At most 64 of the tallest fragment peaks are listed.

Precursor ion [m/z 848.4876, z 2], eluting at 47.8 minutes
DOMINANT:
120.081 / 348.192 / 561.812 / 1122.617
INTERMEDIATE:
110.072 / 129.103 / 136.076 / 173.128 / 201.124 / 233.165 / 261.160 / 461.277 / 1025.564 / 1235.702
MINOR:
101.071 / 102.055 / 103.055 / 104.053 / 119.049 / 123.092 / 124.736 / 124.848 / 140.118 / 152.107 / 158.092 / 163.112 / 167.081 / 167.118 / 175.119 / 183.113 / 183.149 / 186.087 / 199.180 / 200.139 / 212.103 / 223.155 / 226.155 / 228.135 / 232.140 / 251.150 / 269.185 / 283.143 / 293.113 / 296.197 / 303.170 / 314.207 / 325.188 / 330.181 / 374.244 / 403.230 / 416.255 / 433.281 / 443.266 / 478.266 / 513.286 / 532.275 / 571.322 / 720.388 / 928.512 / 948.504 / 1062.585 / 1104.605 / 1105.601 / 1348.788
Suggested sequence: SIFILPPSK[Crotonyl]IELDR
Certainty: high
Modified residues: crotonylation on K9
Elemental formula: C80H130N18O22
Theoretical neutral mass: 1694.9607 Da
Mass error: -0.0 ppm
Share of listed intensity explained: 72%
Cleavages seen: 9 of 13
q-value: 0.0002
Protein match: Guanylate kinase (gmk, Q8XD88)
Location: 120-133
Species: Escherichia coli
Neutral mass: 1694.961 Da
Fragment assignments: E immonium at 102.055, F immonium at 120.081, y1-NH3 at 158.092, a2 at 173.128, y1 at 175.119, b2-H2O at 183.113, b2 at 201.124, int IF-CO at 233.165, int IF at 261.160, b3-H2O at 330.181, b3 at 348.192, int IFI at 374.244, y3 at 403.230, a4 at 433.281, b4-H2O at 443.266, b4 at 461.277, int PPSK[Crotonyl] at 478.266, y8++ at 513.286, y4 at 532.275, y9++ at 561.812, y7 at 928.512, y8 at 1025.564, y9-H2O at 1104.605, y9-H2O M+1 at 1105.601, y9 at 1122.617, y10 at 1235.702, y11 at 1348.788

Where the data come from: Origin (species): Escherichia coli. The sample: material: whole-cell protein; genotype: wild type; extract: crotonyl-lysine peptide enrichment. The peptides result from digestion with trypsin. Mass spectrometer Q Exactive, fragmentation HCD.